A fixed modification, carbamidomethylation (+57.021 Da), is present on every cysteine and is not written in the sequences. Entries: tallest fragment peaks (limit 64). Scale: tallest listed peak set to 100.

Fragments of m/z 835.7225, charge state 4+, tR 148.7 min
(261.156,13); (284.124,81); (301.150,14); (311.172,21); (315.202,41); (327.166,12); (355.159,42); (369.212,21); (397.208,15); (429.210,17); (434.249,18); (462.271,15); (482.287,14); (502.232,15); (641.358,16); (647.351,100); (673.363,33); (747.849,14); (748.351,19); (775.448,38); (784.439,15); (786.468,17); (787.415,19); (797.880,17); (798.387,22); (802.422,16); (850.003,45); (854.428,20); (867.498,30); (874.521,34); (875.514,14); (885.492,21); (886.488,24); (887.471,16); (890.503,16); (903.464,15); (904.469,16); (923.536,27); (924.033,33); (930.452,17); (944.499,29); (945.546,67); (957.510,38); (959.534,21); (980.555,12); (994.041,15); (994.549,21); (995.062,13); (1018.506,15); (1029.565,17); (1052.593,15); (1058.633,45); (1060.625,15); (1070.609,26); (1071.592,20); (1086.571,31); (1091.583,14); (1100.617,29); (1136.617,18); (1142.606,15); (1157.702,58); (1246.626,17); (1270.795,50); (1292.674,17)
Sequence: LATTLGVQTLAAPDAAFGASNVIVLAVKPQQFK [fairly confident]
Theoretical neutral mass: 3338.8602 Da
Explained intensity: 49%
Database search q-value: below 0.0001
Source protein: Pyrroline-5-carboxylate reductase (proC, Q1LJ65)
Residues: 46-78
Protein's organism: Cupriavidus metallidurans
Neutral mass: 3338.861 Da
Stretches of unproven order: L1-A2, T3-T9, L10-A12, P13-A16, G18-V22, P29-K33
Marked peaks: 284.124: int APD, 301.150: int SNV, 355.159: int AAPD, 369.212: b4-H2O, 502.232: int PDAAF, 647.351: y5, 775.448: y6, 850.003: y16^2, 867.498: b9-H2O, 874.521: y7, 885.492: b9, 886.488: b9 isotope, 923.536: y17^2, 924.033: y17^2 isotope, 945.546: y8, 1052.593: y31^3, 1058.633: y9, 1100.617: y21^2, 1157.702: y10, 1270.795: y11

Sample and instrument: The sample was sourced from Cupriavidus metallidurans CH34. Sample conditions: medium: Tris-buffered mineral salt medium with sodium gluconate. Protein cleavage by trypsin. Which instrument and fragmentation? Orbitrap Exploris 480 and HCD.